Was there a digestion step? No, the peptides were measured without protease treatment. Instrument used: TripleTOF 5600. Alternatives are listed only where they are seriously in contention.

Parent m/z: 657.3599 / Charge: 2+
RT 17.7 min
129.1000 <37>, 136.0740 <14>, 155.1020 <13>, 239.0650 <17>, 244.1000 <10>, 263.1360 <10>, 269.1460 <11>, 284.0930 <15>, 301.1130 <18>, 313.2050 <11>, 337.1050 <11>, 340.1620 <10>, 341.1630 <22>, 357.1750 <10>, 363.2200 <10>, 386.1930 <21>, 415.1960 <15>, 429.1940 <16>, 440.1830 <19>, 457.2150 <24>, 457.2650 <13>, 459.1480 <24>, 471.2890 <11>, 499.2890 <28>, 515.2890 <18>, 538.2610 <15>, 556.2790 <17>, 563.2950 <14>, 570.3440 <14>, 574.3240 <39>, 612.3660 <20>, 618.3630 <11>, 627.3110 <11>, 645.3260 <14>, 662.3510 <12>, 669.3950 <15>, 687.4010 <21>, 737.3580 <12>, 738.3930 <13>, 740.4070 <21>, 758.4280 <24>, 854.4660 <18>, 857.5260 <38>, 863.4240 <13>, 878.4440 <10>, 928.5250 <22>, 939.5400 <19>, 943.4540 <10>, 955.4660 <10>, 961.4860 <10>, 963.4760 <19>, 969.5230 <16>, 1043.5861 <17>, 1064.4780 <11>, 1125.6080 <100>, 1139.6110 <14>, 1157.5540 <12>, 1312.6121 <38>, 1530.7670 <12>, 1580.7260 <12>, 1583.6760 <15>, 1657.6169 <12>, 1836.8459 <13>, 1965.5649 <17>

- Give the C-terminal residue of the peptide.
  It is glycine (G).

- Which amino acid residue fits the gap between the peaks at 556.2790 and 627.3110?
  The spacing comes out at 71.0320. That corresponds to alanine (A), residue mass 71.0371.

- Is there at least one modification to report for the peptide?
  No, nothing to report.

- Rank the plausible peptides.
  GVNDAVALKAADIG
Confidence in the match: 99%

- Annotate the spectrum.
  1125.6080  b12
574.3240  y6
857.5260  y9
129.1000  a2
457.2150  b5
758.4280  y8
928.5250  y10
740.4070  b8
687.4010  y7
939.5400  b10
440.1830  b5-NH3
301.1130  internal NDA
556.2790  b6
1043.5861  y11
538.2610  b6-H2O
669.3950  y7-H2O
563.2950  b12^2
1139.6110  y12-H2O
627.3110  b7
357.1750  y4-H2O

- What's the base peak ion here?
  Identity of m/z 1125.6080: b12 - the first 12 residues (GVNDAVALKAAD), charge 1+.

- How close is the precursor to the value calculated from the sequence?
  From the calculated m/z, 657.3566, an error of +5.0 ppm follows.